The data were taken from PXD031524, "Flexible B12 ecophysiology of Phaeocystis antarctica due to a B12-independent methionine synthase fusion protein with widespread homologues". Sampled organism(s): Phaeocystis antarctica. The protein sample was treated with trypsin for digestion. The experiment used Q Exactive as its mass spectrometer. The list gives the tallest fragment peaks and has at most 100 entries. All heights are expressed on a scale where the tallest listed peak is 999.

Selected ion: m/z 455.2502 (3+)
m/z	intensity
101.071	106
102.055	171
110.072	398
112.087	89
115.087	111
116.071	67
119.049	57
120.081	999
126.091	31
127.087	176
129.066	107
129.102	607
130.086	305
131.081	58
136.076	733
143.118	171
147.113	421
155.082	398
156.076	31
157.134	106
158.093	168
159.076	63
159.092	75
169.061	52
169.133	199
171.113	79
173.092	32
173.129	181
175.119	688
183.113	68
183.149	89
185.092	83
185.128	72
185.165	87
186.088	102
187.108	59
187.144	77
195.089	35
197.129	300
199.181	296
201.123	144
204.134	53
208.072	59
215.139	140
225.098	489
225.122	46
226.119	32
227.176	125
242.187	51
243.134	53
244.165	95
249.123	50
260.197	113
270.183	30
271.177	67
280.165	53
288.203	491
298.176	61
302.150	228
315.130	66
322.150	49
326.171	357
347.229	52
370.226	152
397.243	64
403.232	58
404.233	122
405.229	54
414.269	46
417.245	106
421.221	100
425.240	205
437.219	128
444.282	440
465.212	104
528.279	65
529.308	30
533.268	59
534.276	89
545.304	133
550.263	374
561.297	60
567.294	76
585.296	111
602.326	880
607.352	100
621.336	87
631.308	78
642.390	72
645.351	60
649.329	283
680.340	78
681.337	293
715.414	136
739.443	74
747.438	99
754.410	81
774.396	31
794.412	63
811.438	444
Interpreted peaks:
imm. Q 101.071
imm. E 102.055
imm. H 110.072
imm. R-NH3 112.087
y1-NH3 158.093
y1 175.119
b2 225.098
int(VIG) 270.183
y2-NH3 271.177
y2 288.203
int(GQE) 315.130
b3 322.150
int(PVE) 326.171
y3 417.245
b4 421.221
int(PVEV) 425.240
y4-NH3 528.279
y4 545.304
b5 550.263
y5-NH3 585.296
y5 602.326
a6 621.336
b6 649.329
y6 715.414
Potential peptides:
1. SHPVEVIGQELR	0.99
Precursor error: +2.3 ppm; Protein match: Acetohydroxy-acid reductoisomerase (PANT1444_LOCUS11805, A0A7S0ERF5); Taxon: Phaeocystis antarctica; Order not shown by the fragments: S1-H2